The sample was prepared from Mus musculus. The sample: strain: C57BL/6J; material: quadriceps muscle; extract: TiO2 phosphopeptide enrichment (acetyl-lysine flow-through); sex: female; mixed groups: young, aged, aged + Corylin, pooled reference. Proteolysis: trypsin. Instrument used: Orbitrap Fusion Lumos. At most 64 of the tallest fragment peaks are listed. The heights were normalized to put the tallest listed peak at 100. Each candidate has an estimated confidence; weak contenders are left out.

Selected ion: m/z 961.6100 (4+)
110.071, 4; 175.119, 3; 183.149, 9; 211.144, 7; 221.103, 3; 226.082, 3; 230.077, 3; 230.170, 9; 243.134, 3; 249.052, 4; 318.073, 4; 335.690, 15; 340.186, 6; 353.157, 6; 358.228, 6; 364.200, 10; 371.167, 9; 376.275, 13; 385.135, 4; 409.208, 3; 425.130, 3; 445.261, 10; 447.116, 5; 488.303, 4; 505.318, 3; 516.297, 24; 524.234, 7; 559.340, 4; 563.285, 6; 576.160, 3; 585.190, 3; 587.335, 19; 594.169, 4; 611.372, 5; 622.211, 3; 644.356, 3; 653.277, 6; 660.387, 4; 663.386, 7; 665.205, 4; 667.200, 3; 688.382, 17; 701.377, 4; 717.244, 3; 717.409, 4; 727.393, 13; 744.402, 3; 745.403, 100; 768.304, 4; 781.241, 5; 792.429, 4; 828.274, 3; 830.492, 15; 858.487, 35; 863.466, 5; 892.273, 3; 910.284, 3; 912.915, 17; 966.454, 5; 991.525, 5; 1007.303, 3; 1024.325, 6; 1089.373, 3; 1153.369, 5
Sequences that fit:
1. (tmt)-GASAATGIPLES(ph)DEDS(ph)NDNDNDLENENC(mmts)M(ox)HTN 0.90
Elemental formula: C140[13C]4H226N41[15N]O71P2S3 | Calculated mass: 3842.4107 Da | Mass error: +0.1 ppm | Explained intensity: 67% | Bonds covered: 13 of 31 | Protein match: Ubiquitin carboxyl-terminal hydrolase 15 (Usp15, Q8R5H1) | Precursor neutral mass: 3842.411 Da
Peaks accounted for: y3 (371.167); y5 (667.200); y6 (781.241); y7 (910.284); y8 (1024.325); y9 (1153.369); b2 (358.228); b3 (445.261); b4 (516.297); b5 (587.335); b6 (688.382); b7 (745.403); b8 (858.487); y3-H2O (353.157); y6-CH4SO (717.244); y7-H2O (892.273); y8-NH3 (1007.303); y9-CH4SO (1089.373); b7-H2O (727.393); a4 (488.303); a5 (559.340); a6 (660.387); a7 (717.409); a8 (830.492); internal IP-CO (183.149); internal IP (211.144); internal ND (230.077); internal LE (243.134); internal PLE (340.186); internal PLES(ph)D (622.211); immonium H (110.071); whole tag (230.170)